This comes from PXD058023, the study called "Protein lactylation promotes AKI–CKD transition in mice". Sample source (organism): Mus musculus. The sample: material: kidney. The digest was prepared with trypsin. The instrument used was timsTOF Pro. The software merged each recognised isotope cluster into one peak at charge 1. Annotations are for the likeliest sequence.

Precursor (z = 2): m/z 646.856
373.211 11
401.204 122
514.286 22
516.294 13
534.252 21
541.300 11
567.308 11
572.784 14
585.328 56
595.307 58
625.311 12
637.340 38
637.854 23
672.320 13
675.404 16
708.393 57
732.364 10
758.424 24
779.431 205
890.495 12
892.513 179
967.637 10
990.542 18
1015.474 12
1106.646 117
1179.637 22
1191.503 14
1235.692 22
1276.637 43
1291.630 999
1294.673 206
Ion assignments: y5 (595.307) | y6 (708.393) | y7 (779.431) | y8 (892.513) | y9 (1106.646) | y10 (1235.692) | b3 (401.204) | b4 (514.286) | b5 (585.328) | b5-H2O (567.308) | a3 (373.211) | precursor-H2O²⁺ (637.854)
Best hit: GEK[hydroxyisobutyryl]LALDYGIK
Confidence: 45%
Other possibilities: GEK[hydroxyisobutyryl]LAIDYGIK, 45%
Neutral mass: 1291.697 Da